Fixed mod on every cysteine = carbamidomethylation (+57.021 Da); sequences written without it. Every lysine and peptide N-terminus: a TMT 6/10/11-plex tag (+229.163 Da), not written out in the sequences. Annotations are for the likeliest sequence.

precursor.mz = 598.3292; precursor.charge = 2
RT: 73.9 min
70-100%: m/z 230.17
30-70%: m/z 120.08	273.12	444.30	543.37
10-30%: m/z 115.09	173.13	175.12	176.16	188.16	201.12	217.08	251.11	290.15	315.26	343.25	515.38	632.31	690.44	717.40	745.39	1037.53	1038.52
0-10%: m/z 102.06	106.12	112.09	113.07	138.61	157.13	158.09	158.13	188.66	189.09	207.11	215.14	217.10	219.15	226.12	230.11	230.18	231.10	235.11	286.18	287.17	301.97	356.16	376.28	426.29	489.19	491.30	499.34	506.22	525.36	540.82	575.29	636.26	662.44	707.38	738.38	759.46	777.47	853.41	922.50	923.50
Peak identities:
mz,ion
290.15,y2
506.22,y4
853.41,y7
343.25,b1
444.30,b2
543.37,b3
690.44,b4
777.47,b5
273.12,y2-17
489.19,y4-17
636.26,y5-17
426.29,b2-18
525.36,b3-18
759.46,b5-18
315.26,a1
515.38,a3
662.44,a4
102.06,E immonium
112.09,R-17 immonium
120.08,F immonium
230.17,whole tag
Top hit: ITVFSERD
P(correct): 0.99
Mods: only the fixed ones; Elemental formula: C50[13C]4H87N12[15N]O17; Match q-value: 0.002; Observed mass: 1194.644 Da; Peptide ends: one end was not made by the enzyme; Stretches of unproven order: R7-D8

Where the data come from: The specimen is from Drosophila melanogaster. Recorded for this sample: material: whole embryos; time: 3-5 h after egg laying (post-MZT); extract: iPOND streptavidin pull-down of EdU-labelled nascent chromatin; multiplexed conditions: EdU pulse and thymidine chase replicates. Enzymatic digestion was performed using trypsin. Fragmentation was done with HCD.